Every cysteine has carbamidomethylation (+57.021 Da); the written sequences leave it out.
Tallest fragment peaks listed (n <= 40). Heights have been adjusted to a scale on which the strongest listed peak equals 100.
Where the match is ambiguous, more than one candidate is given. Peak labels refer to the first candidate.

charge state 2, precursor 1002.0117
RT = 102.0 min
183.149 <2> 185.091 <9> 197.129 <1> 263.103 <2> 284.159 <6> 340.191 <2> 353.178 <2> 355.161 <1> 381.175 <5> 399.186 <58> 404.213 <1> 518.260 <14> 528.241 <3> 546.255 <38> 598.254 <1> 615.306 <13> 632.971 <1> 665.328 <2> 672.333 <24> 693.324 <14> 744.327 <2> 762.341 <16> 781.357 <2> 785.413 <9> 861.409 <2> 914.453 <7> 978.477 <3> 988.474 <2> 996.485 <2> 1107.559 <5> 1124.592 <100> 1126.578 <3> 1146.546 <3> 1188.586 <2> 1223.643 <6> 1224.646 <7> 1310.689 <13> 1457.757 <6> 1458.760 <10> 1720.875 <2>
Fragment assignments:
185.091  b2
197.129  internal VP
263.103  internal DF
284.159  b3
381.175  b4-H2O
399.186  b4
404.213  y4
518.260  y5
528.241  b5-H2O
546.255  b5
615.306  y6
665.328  a6
672.333  y7
693.324  b6
762.341  b7-H2O
785.413  y8
861.409  b8-H2O
914.453  y9
1107.559  y11-NH3
1124.592  y11
1310.689  y13
1457.757  y14
Putative IDs:
* (+26.02)-TGVDFFSVPIELGPNGAEK, good
Modified residues: an acetaldehyde adduct on the N-terminus
Error: +2.0 ppm
Intensity explained: 87%
Cleavages seen: 12 of 18
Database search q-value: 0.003
Protein match: Malate dehydrogenase (SMACR_07106, A0A8S8ZPP0)
Position in protein: 272-290
Neutral mass: 2002.009 Da

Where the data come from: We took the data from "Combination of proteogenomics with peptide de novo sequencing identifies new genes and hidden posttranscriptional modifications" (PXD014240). Sampled organism(s): Sordaria macrospora. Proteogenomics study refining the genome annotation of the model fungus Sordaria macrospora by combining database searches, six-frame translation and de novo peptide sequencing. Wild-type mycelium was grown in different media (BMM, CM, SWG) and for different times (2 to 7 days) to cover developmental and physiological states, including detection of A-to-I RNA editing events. Sample details: strain: R19027 (wild type); genotype: wild type; genome: PRJNA391581; material: mycelium; time: 7 days; medium: BMM liquid medium; method: trypsin digestion, pH 8. Digested with trypsin.